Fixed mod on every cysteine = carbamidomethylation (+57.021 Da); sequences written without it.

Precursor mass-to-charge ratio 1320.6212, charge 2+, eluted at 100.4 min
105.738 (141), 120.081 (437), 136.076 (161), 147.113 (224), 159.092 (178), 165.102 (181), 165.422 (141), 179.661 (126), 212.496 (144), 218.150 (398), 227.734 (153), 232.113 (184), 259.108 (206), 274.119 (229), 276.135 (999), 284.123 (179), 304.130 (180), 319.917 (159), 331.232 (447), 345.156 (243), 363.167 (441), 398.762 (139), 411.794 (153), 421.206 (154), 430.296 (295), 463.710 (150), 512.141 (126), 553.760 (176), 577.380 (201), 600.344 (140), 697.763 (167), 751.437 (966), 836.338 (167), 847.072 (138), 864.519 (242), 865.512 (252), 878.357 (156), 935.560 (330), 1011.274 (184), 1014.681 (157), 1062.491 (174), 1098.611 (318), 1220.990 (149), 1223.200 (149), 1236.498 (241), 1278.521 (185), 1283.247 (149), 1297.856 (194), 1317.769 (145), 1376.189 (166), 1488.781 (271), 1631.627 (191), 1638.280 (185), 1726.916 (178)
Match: FQSWTNN[Deamidated]GTN[Deamidated]GDAFYAISSFVIAK
ID confidence: possible
Could also be: FQSWTNN[Deamidated]GTNGDAFYAISSFVIAK with an M+1 precursor - unlikely; FQSWTN[Deamidated]NGTN[Deamidated]GDAFYAISSFVIAK - unlikely; FQSWTN[Deamidated]N[Deamidated]GTNGDAFYAISSFVIAK - unlikely
Ions assigned under the best match:
276.135 b2
751.437 y7
331.232 y3
363.167 b3
120.081 immonium F
218.150 y2
935.560 y9
1098.611 y10
430.296 y4
1488.781 y14
345.156 b3-18
864.519 y8
274.119 int. SW
147.113 y1
259.108 b2-17
577.380 y5
159.092 immonium W
136.076 immonium Y
421.206 int. SSFV

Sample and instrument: The digest was prepared with trypsin. The data come from LTQ Orbitrap Velos.